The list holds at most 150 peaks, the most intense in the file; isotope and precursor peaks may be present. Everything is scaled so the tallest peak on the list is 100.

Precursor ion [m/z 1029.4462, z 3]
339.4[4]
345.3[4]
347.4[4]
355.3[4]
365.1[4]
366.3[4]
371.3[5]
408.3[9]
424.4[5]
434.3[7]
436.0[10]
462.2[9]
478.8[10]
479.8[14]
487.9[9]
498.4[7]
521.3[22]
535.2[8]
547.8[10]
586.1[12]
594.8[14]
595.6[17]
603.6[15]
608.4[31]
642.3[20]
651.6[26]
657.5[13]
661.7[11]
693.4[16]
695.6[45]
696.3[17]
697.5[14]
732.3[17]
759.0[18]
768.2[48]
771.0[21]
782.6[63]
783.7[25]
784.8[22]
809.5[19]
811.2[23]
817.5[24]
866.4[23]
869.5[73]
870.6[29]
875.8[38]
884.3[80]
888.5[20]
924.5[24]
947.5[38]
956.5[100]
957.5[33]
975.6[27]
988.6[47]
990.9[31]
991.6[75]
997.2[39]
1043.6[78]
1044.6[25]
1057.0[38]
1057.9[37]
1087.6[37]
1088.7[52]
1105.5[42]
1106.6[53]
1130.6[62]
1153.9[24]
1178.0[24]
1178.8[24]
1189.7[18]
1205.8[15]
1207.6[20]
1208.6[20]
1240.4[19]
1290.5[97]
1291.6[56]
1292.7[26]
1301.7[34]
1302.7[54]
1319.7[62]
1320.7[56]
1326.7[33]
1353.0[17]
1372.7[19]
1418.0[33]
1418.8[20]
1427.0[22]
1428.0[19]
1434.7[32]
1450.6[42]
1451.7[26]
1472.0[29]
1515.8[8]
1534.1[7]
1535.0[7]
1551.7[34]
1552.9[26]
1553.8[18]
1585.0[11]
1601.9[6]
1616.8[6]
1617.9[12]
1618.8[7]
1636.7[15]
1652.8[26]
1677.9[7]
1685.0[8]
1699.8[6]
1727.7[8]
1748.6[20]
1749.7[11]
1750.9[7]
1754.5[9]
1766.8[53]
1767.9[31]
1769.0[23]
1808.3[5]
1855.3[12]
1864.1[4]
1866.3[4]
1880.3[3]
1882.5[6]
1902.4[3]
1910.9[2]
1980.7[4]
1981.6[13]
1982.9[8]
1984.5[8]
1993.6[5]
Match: N[Deamidated]HSSASFSSSITINTTC[Carbamidomethyl]C[Carbamidomethyl]SSSSSSSSSLSK, probability 65%; NHSSASFSSSITIN[Deamidated]TTC[Carbamidomethyl]C[Carbamidomethyl]SSSSSSSSSLSK, probability 10%; NHSSASFSSSITINTTC[Carbamidomethyl]C[Carbamidomethyl]SSSSSSSSSLSK picked at isotope +1, probability 5%
What each peak is, taking the likeliest candidate: 956.5 (y10+); 1290.5 (y13+); 884.3 (y17++); 1043.6 (y11+); 869.5 (y9+); 782.6 (y8+); 1130.6 (y12+); 1291.6 (y13+ isotope); 1302.7 (b13-H2O+); 1106.6 (b11+); 1766.8 (y17+); 695.6 (y7+); 1450.6 (y14+); 1057.0 (b20-H2O++); 1551.7 (y15+); 1418.0 (y28++); 957.5 (y10+ isotope); 1434.7 (b14+); 1767.9 (y17+ isotope); 608.4 (y6+); 990.9 (y19++); 870.6 (y9+ isotope); 1451.7 (y14+ isotope); 1652.8 (y16+); 1552.9 (y15+ isotope); 783.7 (y8+ isotope); 1044.6 (y11+ isotope); 1178.0 (y23++); 521.3 (y5+); 888.5 (b9-H2O+); 1207.6 (b12+); 1240.4 (b24++); 732.3 (b7+); 1636.7 (b16+); 478.8 (y10++); 498.4 (b5+); 434.3 (y4+); 347.4 (y3+)

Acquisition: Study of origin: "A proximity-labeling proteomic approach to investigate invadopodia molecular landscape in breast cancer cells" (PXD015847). Organism: Homo sapiens. BioID proximity biotinylation was used to map the in-cell neighbours of the invadopodia protein Tks5 in MDA-MB-231 breast cancer cells seeded on gelatin. Biotinylated proteins captured from cells expressing full-length Tks5-BirA*, PX-domain-deleted Tks5-BirA* (short form, not localized to invadopodia) or BirA* alone were compared by label-free quantification, with biological duplicates each injected three times. Sample conditions: strain: MDA-MB-231; material: cells; extract: avidin pulldown of biotinylated proteins. The digest was prepared with trypsin. The experiment used LTQ Orbitrap Velos as its mass spectrometer. Fragments were measured at unit resolution, so match them within 0.5 m/z.